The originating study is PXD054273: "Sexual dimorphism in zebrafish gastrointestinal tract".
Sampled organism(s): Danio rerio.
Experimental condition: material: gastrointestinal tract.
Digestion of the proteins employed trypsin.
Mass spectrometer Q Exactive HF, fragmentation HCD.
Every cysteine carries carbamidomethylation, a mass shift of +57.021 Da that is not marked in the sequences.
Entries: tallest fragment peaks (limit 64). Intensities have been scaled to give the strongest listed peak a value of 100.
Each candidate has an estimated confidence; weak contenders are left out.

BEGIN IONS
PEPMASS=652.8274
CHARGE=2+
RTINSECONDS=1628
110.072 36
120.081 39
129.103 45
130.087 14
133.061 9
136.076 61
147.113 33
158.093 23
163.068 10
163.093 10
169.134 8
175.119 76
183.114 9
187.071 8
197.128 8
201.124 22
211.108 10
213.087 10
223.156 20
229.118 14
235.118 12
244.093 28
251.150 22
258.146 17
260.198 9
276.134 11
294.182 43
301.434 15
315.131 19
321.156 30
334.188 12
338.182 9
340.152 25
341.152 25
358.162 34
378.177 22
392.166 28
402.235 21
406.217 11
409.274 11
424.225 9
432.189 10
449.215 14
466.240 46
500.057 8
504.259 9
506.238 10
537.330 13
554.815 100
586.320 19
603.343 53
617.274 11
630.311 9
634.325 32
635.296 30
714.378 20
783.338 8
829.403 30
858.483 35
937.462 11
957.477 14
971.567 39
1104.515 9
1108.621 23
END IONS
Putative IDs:
1. LSFQDGAPSPGTK (confidence 98%)
PTMs: none
Formula: C57H89N15O20
Theoretical neutral mass: 1303.6408 Da
Explained intensity: 18%
Bonds covered: 6 of 12
Protein's organism: Danio rerio
Fragment ions: 129.103 -> y1-H2O, 120.081 -> immonium F, 147.113 -> y1, 829.403 -> y9, 201.124 -> b2, 402.235 -> y4, 714.378 -> y8, 586.320 -> y6, 130.087 -> y1-NH3, 183.114 -> b2-H2O